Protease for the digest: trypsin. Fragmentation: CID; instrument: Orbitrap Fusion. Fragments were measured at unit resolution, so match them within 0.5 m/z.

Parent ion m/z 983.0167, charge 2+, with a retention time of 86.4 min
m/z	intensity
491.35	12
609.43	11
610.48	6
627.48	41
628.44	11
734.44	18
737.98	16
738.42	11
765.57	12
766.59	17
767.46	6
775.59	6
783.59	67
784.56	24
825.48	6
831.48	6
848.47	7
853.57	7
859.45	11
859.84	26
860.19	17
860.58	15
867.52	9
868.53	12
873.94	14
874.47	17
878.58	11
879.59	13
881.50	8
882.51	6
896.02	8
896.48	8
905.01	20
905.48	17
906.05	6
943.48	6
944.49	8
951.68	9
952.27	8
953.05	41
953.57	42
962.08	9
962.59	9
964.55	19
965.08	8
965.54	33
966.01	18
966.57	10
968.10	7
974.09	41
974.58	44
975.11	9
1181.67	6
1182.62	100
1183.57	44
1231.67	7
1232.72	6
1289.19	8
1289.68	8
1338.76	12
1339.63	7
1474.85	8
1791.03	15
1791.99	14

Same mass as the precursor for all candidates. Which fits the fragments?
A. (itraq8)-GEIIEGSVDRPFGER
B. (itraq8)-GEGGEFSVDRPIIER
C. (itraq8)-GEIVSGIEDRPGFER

Candidate B. Matched fragment ions of the b and y series: 7 for A, 14 for B and 6 for C.

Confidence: very high
Annotated peaks: 491.35 = b2 | 609.43 = y5-H2O | 627.48 = y5 | 628.44 = y5 iso1 | 734.44 = b5 | 737.98 = y13^2 | 765.57 = y6-H2O | 783.59 = y6 | 784.56 = y6 iso1 | 831.48 = b13^2 | 853.57 = a6 | 881.50 = b6 | 896.02 = b14^2 | 974.09 = precursor-H2O^2 | 1182.62 = b9 | 1183.57 = b9 iso1 | 1231.67 = y10 | 1232.72 = y10 iso1 | 1338.76 = b10 | 1339.63 = b10 iso1 | 1474.85 = y13 | 1791.03 = b14 | 1791.99 = b14 iso1